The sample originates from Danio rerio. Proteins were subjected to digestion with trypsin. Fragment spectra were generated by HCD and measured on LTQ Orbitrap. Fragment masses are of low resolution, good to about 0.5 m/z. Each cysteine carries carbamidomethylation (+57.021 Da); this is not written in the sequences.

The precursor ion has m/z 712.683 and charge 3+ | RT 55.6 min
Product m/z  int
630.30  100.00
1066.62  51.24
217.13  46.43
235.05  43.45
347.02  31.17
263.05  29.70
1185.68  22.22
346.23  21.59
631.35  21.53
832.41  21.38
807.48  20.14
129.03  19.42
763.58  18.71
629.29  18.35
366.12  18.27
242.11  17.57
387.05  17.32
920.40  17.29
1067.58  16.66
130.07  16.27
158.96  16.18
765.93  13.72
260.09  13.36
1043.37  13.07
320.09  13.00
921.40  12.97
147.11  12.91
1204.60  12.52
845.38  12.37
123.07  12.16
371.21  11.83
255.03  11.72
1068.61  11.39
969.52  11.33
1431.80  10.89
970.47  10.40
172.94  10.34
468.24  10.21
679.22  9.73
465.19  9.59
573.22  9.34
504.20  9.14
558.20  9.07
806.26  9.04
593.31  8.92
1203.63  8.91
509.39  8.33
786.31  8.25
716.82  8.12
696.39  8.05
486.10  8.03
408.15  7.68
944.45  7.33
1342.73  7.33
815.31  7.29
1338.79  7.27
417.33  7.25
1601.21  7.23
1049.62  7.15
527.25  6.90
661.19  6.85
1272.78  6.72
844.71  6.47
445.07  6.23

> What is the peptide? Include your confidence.
FDGQSAVEVHPHTNLDELK, 0.99

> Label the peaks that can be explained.
129.03 (y1-H2O), 147.11 (y1), 235.05 (a2), 242.11 (y2-H2O), 260.09 (y2), 263.05 (b2), 320.09 (b3), 366.12 (y6++), 371.21 (y3-H2O), 504.20 (y4), 593.31 (y10-H2O++), 716.82 (y12++), 765.93 (y13++), 815.31 (y7-NH3), 832.41 (y7), 845.38 (y15++), 969.52 (y8), 1049.62 (y9-NH3), 1066.62 (y9), 1067.58 (y9 isotope), 1203.63 (y10), 1431.80 (y12)

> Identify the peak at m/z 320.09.
It is b3 at m/z 320.09: the first 3 residues (FDG), charge 1+.